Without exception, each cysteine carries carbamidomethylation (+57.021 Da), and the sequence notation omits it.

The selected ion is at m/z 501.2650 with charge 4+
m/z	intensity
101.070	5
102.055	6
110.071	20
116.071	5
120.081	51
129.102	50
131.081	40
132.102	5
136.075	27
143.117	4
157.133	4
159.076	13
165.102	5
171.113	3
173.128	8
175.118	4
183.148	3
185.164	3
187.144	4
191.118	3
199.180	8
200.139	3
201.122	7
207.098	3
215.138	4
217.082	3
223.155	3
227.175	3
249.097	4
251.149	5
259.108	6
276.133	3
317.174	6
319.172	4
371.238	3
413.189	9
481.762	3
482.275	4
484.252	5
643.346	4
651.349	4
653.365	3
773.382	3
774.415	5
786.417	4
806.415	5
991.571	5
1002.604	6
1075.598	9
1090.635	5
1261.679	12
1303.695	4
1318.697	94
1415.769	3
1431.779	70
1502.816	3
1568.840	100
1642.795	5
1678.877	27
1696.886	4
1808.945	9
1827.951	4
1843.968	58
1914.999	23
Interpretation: SAFQHLGWIRPGLGYGSR
Confidence: 0.99
Modified residues: none
Matched intensity: 73%
Cleavages seen: 12 of 17
Order taken from the database: P11-Y15, G16-S17
Fragment annotation:
- 1568.840: y14
- 1318.697: y12
- 1431.779: y13
- 1843.968: y16
- 120.081: immonium F
- 131.081: a2
- 136.075: immonium Y
- 1678.877: y15-H2O
- 1914.999: y17
- 110.071: immonium H
- 159.076: b2
- 1261.679: y11
- 1075.598: y10
- 413.189: internal-FQH
- 806.415: y8
- 251.149: internal-HL
- 101.070: immonium Q
- 319.172: y3
- 175.118: y1
- 143.117: internal-LG-CO
- 1696.886: y15
- 481.762: y9²⁺
- 223.155: internal-HL-CO
- 276.133: internal-FQ
- 171.113: internal-LG

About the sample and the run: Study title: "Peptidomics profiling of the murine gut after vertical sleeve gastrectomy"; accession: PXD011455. The sample was sourced from Mus musculus. The study asks whether raised plasma GLP-1 and PYY after bariatric surgery come from changes in gut hormone production. Peptides were profiled in stomach, intestinal regions and pancreas of mice after vertical sleeve gastrectomy or sham surgery. The sample: extract: 80% acetonitrile supernatant, HLB solid phase extraction, reduced and alkylated peptides. Undigested sample; no protease applied. Spectra from Q Exactive.